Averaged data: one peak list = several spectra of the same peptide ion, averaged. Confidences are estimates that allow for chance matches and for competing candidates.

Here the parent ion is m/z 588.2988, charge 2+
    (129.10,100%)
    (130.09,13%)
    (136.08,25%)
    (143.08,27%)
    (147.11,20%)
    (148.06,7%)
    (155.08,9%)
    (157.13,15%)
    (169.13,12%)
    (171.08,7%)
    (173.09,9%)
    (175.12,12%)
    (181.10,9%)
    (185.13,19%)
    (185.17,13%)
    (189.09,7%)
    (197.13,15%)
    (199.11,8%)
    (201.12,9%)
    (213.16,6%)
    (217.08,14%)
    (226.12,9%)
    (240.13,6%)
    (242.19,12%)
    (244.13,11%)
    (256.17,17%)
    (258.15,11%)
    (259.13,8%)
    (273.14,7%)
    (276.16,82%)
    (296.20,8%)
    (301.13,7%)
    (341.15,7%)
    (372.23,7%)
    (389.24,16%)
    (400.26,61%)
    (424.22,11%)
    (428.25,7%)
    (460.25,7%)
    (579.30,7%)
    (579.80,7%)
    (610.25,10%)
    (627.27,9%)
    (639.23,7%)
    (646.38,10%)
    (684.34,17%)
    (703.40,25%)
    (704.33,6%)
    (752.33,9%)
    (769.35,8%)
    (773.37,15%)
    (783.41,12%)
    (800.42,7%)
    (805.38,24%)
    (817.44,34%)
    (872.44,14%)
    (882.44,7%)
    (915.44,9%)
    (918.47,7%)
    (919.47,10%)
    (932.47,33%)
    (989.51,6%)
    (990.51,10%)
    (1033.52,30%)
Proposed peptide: AATDNGGSLIKE (99%)
Modified residues: none
Share of listed intensity explained: 35%
Protein match: ATP synthase gamma chain (atpG, P0ABA6)
Annotation: 143.08 = b2, 148.06 = y1, 226.12 = b3-H2O, 244.13 = b3, 258.15 = y2-H2O, 259.13 = y2-NH3, 276.16 = y2, 341.15 = b4-H2O, 389.24 = y3, 579.30 = p-H2O 2+, 579.80 = p-H2O 2+ isotope, 646.38 = y6, 703.40 = y7, 769.35 = b9-H2O, 800.42 = y8-NH3, 817.44 = y8, 915.44 = y9-NH3, 932.47 = y9, 1033.52 = y10

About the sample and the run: The specimen is from Escherichia coli. The data were collected using HCD fragmentation.